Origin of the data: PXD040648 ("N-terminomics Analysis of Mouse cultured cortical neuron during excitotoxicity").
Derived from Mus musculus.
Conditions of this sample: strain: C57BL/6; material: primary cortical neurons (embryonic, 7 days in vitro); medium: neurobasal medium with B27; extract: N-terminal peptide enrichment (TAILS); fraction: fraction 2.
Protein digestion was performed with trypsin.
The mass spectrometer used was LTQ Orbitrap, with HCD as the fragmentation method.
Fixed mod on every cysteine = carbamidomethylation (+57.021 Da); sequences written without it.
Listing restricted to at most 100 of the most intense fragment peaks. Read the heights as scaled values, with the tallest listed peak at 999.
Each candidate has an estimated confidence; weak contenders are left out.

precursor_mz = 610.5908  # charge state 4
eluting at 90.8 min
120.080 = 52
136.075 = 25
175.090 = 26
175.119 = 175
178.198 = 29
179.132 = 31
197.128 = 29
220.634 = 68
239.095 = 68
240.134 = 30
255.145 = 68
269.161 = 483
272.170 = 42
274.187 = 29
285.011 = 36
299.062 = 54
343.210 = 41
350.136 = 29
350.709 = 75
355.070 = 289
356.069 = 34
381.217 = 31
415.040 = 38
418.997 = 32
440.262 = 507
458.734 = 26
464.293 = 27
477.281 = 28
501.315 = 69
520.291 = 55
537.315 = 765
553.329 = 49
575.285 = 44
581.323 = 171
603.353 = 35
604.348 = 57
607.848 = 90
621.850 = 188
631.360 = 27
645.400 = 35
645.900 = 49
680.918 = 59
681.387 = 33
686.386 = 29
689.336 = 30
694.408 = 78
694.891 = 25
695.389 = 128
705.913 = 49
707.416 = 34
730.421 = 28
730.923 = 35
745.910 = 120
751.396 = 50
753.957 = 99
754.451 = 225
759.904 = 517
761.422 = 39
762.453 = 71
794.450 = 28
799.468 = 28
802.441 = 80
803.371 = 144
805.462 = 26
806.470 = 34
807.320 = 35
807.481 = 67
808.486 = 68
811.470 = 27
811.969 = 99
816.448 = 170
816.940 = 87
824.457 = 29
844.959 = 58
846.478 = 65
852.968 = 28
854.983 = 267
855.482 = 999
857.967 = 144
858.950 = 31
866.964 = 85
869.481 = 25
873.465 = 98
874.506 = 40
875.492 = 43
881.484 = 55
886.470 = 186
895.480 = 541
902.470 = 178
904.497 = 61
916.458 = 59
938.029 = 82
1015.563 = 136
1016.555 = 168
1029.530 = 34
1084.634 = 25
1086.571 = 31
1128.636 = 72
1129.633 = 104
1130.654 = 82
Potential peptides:
1) AMTK(me2)DNNLLGK(me2)FELTGIPPAPR (probable, 85%)
Elemental formula: C110H183N29O31S
Calculated mass: 2438.3356 Da
Error: -0.6 ppm
Cleavages seen: 17 of 21
Source protein: Heat shock cognate 71 kDa protein (Hspa8, P63017)
Position in protein: 448-469
Measured neutral mass: 2438.334 Da
Residues the ladder does not order: A1-D5
Peak labels:
m/z 120.080: imm F
m/z 175.090: a2
m/z 175.119: y1
m/z 220.634: y4^2
m/z 255.145: y2-NH3
m/z 269.161: y5^2
m/z 272.170: y2
m/z 343.210: y3
m/z 440.262: y4
m/z 458.734: b8^2
m/z 520.291: y5-NH3
m/z 537.315: y5
m/z 575.285: b5
m/z 621.850: b11^2
m/z 686.386: b12-H2O^2
m/z 689.336: b6
m/z 695.389: b12^2
m/z 705.913: y13^2
m/z 707.416: y7
m/z 751.396: b13-NH3^2
m/z 759.904: b13^2
m/z 762.453: y14^2
m/z 803.371: b7
m/z 816.448: b14^2
m/z 857.967: b15-H2O^2
m/z 866.964: b15^2
m/z 886.470: b16-H2O^2
m/z 895.480: b16^2
m/z 916.458: b8
m/z 1029.530: b9
m/z 1086.571: b10